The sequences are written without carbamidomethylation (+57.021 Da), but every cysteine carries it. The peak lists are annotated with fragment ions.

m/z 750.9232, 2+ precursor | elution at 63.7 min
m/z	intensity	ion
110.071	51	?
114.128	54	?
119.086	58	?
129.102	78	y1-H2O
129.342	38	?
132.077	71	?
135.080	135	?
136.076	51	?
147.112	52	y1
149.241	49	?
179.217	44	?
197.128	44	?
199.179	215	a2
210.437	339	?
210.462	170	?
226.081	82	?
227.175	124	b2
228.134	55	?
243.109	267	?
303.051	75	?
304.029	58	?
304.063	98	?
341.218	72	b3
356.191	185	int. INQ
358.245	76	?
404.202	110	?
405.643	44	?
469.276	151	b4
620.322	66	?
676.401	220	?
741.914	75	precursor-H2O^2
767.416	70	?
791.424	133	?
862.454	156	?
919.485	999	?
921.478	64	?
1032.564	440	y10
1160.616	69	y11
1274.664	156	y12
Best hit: LINQSLVMGIEVGK
Estimated probability: 85%
Other candidates: LINQLSVMGIEVGK, 5%
Two adjacent residues could be the other way round.
PTMs: none
Formula: C66H117N17O20S
Monoisotopic mass: 1499.8382 Da
Bonds covered: 4 of 13
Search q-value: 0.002
Observed mass: 1499.832 Da
Order taken from the database: S5-G13

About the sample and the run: Protein digestion was performed with trypsin. The instrument was Q Exactive HF.